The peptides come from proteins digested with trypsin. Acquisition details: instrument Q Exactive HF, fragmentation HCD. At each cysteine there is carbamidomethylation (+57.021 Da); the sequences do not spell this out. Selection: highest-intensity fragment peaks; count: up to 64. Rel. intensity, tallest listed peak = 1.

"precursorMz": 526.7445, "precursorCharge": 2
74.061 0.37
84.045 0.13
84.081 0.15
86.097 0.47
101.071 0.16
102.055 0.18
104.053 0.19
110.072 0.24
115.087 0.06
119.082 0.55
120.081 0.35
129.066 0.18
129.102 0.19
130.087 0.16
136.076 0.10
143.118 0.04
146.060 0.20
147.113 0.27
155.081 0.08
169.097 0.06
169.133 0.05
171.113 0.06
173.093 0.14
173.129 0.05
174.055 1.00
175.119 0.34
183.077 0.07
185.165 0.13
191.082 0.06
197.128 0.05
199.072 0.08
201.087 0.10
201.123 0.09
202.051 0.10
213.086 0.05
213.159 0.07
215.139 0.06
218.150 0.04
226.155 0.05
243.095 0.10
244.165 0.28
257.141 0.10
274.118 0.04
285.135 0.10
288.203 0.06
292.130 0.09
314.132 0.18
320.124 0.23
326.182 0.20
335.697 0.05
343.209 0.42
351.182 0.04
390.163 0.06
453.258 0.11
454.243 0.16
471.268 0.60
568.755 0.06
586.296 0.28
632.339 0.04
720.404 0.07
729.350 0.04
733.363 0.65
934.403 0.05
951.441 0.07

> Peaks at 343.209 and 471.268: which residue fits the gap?
Between the peaks lies a gap of 128.059, matching glutamine (Q), for which the residue mass is 128.059.

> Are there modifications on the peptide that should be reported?
Yes: dioxidation on W2.

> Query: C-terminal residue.
Arginine, symbol R.

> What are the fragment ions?
mz,ion
175.119,y1 +R
343.209,y3 +PA
471.268,y4 +Q
586.296,y5 +D
733.363,y6 +F
951.441,y7 +W[Dioxidation]
320.124,b2 +TW[Dioxidation]
326.182,y3-NH3
453.258,y4-H2O
454.243,y4-NH3
285.135,y5-NH3(2+)
934.403,y7-NH3
74.061,a1
292.130,a2
84.045,imm. Q-NH3
101.071,imm. Q
120.081,imm. F

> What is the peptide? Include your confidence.
TW[Dioxidation]FDQPAR
Estimated probability: 90%

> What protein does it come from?
Large ribosomal subunit protein eL13 (rpl-13, P91128, Caenorhabditis elegans), residues 24 to 31.

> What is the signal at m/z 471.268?
m/z 471.268 is due to y4, that is, the last 4 residues (QPAR), charge 1+.

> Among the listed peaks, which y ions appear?
y1, y3, y4, y5, y6 and y7.